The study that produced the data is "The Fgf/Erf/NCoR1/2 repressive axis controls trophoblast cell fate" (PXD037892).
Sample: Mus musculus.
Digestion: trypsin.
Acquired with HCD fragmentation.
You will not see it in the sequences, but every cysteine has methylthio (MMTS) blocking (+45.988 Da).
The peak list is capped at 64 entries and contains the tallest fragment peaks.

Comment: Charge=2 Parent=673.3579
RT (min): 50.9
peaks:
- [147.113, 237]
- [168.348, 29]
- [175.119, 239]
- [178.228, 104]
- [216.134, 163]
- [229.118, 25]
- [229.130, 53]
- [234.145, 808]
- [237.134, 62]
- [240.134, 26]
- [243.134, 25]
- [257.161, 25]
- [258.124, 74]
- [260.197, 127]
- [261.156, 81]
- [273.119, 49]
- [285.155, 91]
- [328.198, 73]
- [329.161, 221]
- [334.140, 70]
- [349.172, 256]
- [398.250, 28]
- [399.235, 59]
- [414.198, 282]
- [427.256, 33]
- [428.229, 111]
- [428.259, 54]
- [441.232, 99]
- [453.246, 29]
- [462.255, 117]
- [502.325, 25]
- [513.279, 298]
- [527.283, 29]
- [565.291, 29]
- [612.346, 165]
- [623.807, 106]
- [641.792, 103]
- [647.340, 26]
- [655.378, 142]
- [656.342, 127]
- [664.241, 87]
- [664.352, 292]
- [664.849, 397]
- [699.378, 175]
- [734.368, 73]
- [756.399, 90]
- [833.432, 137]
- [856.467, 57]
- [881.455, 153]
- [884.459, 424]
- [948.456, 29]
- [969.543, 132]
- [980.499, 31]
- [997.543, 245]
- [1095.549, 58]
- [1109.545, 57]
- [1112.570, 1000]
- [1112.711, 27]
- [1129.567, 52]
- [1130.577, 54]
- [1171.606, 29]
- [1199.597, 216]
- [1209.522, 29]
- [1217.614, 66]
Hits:
1) RLQDVSGQLN[Deamidated]SK | 99%
Modified residues: deamidation on N10
Formula: C55H96N18O21
Bond coverage: 9 of 11
Order not fixed by the main ion series: R1-Q3
Explained peaks: 147.11 is y1; 216.13 is y2-18; 229.12 is int(LN[Deamidated]); 234.15 is y2; 273.12 is int(SGQ); 349.17 is y3; 398.25 is b3; 414.20 is int(GQLN[Deamidated]); 462.26 is y4; 513.28 is b4; 612.35 is b5; 647.34 is y6; 664.35 is p-18^2; 664.85 is p-17^2; 699.38 is b6; 734.37 is y7; 756.40 is b7; 833.43 is y8; 856.47 is a8; 884.46 is b8; 948.46 is y9; 969.54 is a9; 997.54 is b9; 1095.55 is b10-17; 1112.57 is b10; 1171.61 is a11; 1199.60 is b11